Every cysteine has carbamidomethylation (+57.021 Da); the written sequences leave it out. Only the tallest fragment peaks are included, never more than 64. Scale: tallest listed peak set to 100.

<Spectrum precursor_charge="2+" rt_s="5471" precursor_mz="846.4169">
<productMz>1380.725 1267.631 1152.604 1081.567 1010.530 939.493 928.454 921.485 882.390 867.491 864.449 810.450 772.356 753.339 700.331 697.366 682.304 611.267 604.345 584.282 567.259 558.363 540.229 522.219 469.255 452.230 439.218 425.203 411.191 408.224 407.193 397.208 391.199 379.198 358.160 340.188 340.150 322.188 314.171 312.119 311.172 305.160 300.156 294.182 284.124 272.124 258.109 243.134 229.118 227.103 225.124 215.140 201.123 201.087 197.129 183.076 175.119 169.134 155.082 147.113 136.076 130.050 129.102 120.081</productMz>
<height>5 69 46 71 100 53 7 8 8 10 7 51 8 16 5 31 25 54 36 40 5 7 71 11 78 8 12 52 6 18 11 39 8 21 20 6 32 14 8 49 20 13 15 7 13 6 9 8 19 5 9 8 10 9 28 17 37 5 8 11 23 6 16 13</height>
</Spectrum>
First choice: (-17.03)-QAEIDAAAELIDFFR
Confidence: confident
Elemental formula: C77H114N18O25; Error: -0.6 ppm; Bond coverage: 13 of 14; From protein: Delta-1-pyrroline-5-carboxylate dehydrogenase, mitochondrial (ALDH4A1, P30038); Residues: 157-171; Taxon: Homo sapiens; Order not shown by the fragments: Q1-A2
Assignments: 120.08 is F immonium | 155.08 is a2 | 175.12 is y1 | 183.08 is b2 | 201.09 is int. AE | 201.12 is int. ID-CO | 215.14 is int. EI-CO | 225.12 is int. EI-H2O | 229.12 is int. ID | 243.13 is int. EI | 258.11 is int. DAA | 272.12 is int. AAE | 284.12 is a3 | 300.16 is int. IDA | 305.16 is y2-NH3 | 312.12 is b3 | 314.17 is int. AEI | 322.19 is y2 | 340.15 is int. EID-H2O | 358.16 is int. EID | 397.21 is a4 | 407.19 is b4-H2O | 425.20 is b4 | 452.23 is y3-NH3 | 469.26 is y3 | 522.22 is b5-H2O | 540.23 is b5 | 567.26 is y4-NH3 | 584.28 is y4 | 611.27 is b6 | 682.30 is b7 | 697.37 is y5 | 753.34 is b8 | 810.45 is y6 | 882.39 is b9 | 921.49 is y7-H2O | 939.49 is y7 | 1010.53 is y8 | 1081.57 is y9 | 1152.60 is y10 | 1267.63 is y11 | 1380.73 is y12

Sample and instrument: Material from Homo sapiens was analysed. The sample: clinical group: histologically normal; time: fetal; material: liver; extract: basic reversed-phase peptide fractionation; method: basic reversed-phase fractionation, LTQ Orbitrap Elite; fraction: 19. Fragment ions were generated by HCD.